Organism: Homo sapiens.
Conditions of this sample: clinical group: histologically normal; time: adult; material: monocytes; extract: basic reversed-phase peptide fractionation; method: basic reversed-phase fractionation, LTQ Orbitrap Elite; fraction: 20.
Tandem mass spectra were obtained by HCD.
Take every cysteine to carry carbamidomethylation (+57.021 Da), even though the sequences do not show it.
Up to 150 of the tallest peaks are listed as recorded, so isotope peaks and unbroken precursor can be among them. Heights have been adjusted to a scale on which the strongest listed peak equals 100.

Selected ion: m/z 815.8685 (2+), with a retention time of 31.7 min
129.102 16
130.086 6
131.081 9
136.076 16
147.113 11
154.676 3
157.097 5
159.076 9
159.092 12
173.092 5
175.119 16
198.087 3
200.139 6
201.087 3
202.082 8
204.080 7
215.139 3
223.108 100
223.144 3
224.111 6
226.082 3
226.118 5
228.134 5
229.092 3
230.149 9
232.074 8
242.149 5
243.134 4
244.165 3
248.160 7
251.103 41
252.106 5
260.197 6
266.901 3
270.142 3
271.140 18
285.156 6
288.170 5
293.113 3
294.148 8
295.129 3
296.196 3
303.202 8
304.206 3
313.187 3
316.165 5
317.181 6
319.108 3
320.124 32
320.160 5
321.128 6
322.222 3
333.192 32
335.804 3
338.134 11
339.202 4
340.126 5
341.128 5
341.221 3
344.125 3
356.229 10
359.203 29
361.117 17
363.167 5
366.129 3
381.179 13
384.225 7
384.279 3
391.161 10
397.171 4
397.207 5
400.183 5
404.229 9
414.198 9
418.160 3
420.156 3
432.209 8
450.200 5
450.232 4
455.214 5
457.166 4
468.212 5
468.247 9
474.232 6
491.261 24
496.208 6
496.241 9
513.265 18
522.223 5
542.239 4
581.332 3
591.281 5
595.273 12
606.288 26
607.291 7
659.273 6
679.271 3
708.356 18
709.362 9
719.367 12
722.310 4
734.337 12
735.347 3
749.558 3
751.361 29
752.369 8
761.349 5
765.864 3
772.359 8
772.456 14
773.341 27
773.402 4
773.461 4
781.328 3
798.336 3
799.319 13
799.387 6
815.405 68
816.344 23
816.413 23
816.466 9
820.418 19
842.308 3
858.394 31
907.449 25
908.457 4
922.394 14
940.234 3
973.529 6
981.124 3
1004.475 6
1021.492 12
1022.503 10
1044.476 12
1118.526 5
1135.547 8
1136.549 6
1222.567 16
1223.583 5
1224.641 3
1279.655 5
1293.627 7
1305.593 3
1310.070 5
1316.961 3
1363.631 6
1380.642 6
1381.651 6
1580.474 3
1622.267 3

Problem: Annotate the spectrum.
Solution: y1 147.113, y2 333.192, y3 404.229, y4 491.261, y5 606.288, y6 719.367, y7 820.418, y8 907.449, y9 1021.492, y10 1135.547, y11 1222.567, y13 1380.642, y14(2+) 772.359, b2 251.103, b3 338.134, b5 496.208, y1-H2O 129.102, y1-NH3 130.086, y2-NH3 316.165, y4-NH3 474.232, y9-NH3 1004.475, b3-H2O 320.124, b4-H2O 391.161, a2 223.108, a5 468.212, SA-CO internal 131.081, SA internal 159.076, SN internal 202.082, TI internal 215.139, NN internal 229.092, immonium Y 136.076, immonium W 159.092, a2 M+1 224.111, b2 M+1 252.106, b3-H2O M+1 321.128, y5 M+1 607.291, y8 M+1 908.457, y9 M+1 1022.503, y10 M+1 1136.549, y13 M+1 1381.651

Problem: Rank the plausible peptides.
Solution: SYSASNNSTIDSAWK (prob. 0.99)

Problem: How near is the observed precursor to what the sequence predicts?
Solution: -2.8 ppm, based on a calculated m/z of 815.8708.

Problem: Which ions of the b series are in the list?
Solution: b2, b3 and b5.

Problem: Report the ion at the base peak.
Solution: The ion a2 gives the peak at m/z 223.108; it corresponds to the first 2 residues (SY), charge 1+, minus CO.

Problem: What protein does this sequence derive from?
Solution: E3 ubiquitin-protein ligase HUWE1 (HUWE1, Q7Z6Z7), residues 1629 to 1643.